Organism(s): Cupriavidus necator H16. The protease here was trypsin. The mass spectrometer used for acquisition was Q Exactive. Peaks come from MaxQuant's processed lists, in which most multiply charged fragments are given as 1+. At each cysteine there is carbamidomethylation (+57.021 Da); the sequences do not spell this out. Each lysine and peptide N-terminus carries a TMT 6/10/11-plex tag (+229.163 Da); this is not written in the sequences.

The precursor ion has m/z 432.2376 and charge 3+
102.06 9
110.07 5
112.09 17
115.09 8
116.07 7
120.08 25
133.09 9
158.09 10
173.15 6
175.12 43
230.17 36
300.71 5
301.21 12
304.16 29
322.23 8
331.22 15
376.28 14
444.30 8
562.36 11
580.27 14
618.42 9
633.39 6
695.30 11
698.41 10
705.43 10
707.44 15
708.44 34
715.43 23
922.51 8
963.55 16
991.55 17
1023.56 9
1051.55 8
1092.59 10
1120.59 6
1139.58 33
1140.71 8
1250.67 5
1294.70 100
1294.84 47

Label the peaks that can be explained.
y1: 175.12
y2: 304.16
y4: 580.27
y5: 695.30
b1: 331.22
b2: 444.30
b3²⁺: 300.71
b4: 715.43
b6: 991.55
b7: 1120.59
y1-NH3: 158.09
b4-NH3: 698.41
a6: 963.55
a7: 1092.59
parent: 1294.70
E immonium: 102.06
R-NH3 immonium: 112.09
F immonium: 120.08
whole tag: 230.17

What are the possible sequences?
{"TIRDFEER": "very high"}

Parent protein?
Acetoin:2,6-dichlorophenolindophenol oxidoreductase subunit alpha (acoA, P27745), residues 28 to 35.

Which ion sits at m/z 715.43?
m/z 715.43: b4, the first 4 residues (TIRD), charge 1+.

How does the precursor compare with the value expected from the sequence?
Error in ppm: +2.3 (calculated m/z 432.2366).

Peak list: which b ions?
b1, b2, b3, b4, b6 and b7.